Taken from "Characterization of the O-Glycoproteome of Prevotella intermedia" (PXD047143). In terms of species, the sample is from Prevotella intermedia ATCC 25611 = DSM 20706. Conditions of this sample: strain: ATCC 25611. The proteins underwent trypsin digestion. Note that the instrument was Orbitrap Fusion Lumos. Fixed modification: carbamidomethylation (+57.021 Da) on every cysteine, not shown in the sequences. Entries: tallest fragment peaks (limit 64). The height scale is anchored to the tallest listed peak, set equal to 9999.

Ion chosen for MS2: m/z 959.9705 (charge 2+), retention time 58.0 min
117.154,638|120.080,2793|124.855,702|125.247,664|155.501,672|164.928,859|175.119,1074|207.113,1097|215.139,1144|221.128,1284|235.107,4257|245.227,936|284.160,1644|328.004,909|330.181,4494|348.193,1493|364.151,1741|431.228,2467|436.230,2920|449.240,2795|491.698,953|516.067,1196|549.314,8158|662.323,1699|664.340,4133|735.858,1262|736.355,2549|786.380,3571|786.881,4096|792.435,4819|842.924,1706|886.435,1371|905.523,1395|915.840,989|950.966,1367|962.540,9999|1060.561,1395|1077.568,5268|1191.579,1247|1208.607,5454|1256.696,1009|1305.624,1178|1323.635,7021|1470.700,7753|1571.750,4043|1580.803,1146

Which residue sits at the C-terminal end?
Arginine (R).

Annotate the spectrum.
y1 (175.119) | y3 (436.230) | y4 (549.314) | y5 (664.340) | y6 (792.435) | y7 (905.523) | y8 (962.540) | y9 (1077.568) | y10 (1208.607) | y11 (1323.635) | y11++ (662.323) | y12 (1470.700) | y12++ (735.858) | y13 (1571.750) | y13++ (786.380) | y14++ (842.924) | y15++ (886.435) | b2 (235.107) | b3 (348.193) | b4 (449.240) | y10-NH3 (1191.579) | y11-H2O (1305.624) | b3-H2O (330.181) | b4-H2O (431.228) | a2 (207.113) | p-H2O++ (950.966) | internal LT (215.139) | internal TFD (364.151) | imm(F) (120.080) | y13++ isotope (786.881)

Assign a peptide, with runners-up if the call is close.
FSLTFDMDGLKDLFNR, probability 99%

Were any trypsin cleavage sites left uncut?
Missed sites: 1, after K11.